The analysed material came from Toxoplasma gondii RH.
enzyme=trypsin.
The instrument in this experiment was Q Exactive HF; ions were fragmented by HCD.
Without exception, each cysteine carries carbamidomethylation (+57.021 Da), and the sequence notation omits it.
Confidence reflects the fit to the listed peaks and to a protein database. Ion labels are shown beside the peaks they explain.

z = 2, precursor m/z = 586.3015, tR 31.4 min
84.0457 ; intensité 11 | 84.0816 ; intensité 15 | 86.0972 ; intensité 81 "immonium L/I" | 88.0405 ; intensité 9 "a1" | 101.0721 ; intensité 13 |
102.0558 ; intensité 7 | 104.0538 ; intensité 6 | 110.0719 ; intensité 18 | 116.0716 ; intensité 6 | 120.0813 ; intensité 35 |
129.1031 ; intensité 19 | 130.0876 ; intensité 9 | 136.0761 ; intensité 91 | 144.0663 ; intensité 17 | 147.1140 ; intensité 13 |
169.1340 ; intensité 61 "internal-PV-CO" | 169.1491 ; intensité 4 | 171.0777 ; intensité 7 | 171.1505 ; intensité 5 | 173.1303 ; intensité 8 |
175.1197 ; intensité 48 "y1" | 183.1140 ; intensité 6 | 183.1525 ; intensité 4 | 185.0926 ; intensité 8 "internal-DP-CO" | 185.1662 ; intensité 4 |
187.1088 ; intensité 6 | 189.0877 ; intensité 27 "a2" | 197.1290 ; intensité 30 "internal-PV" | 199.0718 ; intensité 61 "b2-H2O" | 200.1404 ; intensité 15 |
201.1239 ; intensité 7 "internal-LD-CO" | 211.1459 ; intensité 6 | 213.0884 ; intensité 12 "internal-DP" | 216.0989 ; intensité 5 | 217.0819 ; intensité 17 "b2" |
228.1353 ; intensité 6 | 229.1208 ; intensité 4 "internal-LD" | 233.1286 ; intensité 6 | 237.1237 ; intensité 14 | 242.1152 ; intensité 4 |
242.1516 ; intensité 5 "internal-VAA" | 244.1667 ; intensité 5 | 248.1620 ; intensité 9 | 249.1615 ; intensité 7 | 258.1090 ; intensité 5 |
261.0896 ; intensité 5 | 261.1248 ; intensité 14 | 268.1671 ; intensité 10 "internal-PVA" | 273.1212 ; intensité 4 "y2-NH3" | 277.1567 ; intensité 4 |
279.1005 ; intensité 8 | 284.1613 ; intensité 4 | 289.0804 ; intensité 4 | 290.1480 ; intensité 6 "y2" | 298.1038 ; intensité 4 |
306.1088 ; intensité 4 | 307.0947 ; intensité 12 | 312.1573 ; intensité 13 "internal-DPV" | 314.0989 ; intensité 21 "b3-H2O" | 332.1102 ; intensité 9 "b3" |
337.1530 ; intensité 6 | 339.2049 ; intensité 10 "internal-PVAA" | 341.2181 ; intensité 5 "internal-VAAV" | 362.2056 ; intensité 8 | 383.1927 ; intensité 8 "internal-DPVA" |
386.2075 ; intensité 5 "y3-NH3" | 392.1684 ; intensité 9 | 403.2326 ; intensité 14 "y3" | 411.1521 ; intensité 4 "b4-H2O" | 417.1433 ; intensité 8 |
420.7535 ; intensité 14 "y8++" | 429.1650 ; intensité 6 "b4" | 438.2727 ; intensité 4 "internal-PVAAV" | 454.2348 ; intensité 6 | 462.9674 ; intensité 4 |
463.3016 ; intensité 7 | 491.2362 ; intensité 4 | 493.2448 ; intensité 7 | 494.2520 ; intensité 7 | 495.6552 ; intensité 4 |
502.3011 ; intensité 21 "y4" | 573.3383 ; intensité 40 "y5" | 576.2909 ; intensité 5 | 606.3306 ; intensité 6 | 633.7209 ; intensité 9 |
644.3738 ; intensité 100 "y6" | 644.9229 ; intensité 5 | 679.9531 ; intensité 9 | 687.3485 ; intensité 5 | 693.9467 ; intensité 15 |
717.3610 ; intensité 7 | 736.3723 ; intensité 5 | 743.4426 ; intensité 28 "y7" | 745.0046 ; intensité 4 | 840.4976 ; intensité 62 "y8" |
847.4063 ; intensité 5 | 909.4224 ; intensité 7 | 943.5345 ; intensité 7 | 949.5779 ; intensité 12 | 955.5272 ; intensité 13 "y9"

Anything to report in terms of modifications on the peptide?
No, nothing to report.

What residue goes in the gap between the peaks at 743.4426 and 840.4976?
Observed difference: 97.0550. Matching residue: proline (P). Residue mass: 97.0528.

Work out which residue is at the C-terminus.
Arginine (R).

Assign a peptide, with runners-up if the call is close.
DTDPVAAVLDR (prob. 99%)

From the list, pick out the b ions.
b2, b3 and b4.

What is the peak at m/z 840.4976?
The signal at m/z 840.4976 is annotated y8: the last 8 residues (PVAAVLDR), charge 1+.

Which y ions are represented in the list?
y1, y2, y3, y4, y5, y6, y7, y8 and y9.

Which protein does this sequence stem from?
Microtubule associated protein SPM2 (BN1205_033800, A0A125YHY8), residues 102 to 112.